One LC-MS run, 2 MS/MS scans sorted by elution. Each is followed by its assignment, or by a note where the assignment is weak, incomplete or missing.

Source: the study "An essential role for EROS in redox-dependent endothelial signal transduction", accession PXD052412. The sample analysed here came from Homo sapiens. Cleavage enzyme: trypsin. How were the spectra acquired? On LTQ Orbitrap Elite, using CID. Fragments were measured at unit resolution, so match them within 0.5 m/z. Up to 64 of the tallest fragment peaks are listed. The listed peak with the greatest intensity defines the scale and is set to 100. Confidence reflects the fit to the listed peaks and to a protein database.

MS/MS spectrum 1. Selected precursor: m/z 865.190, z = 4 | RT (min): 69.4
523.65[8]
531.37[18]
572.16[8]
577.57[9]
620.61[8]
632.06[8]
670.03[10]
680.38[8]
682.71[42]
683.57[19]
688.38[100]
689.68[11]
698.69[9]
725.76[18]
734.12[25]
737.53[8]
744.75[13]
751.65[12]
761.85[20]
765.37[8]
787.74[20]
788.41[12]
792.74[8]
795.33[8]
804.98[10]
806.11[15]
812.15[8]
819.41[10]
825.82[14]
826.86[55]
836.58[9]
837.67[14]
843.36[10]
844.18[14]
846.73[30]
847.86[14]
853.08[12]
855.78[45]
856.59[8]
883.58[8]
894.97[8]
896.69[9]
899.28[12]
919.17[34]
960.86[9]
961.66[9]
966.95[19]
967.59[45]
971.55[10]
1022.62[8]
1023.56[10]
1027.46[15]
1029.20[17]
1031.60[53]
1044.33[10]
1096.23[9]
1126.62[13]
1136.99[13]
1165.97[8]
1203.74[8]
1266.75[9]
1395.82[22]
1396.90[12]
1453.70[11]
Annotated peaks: 826.86 y(15)^2+ | 883.58 y(16)^2+ +N | 919.17 y(17)^2+ +A | 1031.60 y(19)^2+ +PQ | 688.38 y(19)^3+ | 966.95 y(28)^3+ | 1266.75 b(14) | 1395.82 b(15) +E | 846.73 b(18)^2+ +PQA | 1396.90 b(15) M+1
Best hit: TASTPTPPQTGGGLEPQANGETPQVAVIVRPDDR picked at isotope +1 (0.70) / something else (0.30)

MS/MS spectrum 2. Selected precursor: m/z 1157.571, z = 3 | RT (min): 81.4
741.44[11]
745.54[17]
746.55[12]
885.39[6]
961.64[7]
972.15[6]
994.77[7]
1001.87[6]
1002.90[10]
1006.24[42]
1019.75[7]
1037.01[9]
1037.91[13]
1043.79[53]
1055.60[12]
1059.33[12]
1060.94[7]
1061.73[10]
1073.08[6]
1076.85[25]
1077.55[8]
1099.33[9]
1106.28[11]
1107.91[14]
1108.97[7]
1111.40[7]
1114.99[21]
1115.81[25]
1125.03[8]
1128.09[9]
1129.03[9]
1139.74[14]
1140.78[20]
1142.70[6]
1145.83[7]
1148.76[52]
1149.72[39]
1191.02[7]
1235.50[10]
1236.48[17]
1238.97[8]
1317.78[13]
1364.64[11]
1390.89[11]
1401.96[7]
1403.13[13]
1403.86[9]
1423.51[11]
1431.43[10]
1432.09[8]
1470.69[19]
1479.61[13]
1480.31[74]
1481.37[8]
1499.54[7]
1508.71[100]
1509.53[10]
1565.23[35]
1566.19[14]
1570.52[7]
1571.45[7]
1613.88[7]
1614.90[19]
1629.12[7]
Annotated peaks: 745.54 y(7) | 1037.01 y(19)^2+ | 1431.43 y(25)^2+ | 1479.61 y(26)^2+ +P | 1508.71 y(27)^2+ +G | 1006.24 y(27)^3+ | 1565.23 y(28)^2+ +L | 1043.79 y(28)^3+ | 1076.85 y(29)^3+ +V | 1470.69 b(13) | 1148.76 b(20)^2+ | 1139.74 b(20)-H2O^2+ | 1403.13 b(25)-H2O^2+ | 1235.50 b(11)-NH3 or y(22)^2+
Best hit: GWVLGPN(deam)NYYSFASQQQKPEDTTIPSTELAK (0.10) / GWVLGPNN(deam)YYSFASQQQKPEDTTIPSTELAK (0.05) / GWVLGPNNYYSFASQQQ(deam)KPEDTTIPSTELAK (0.05) / GWVLGPNNYYSFASQQQKPEDTTIPSTELAK picked at isotope +1 (0.05) / something else (0.75)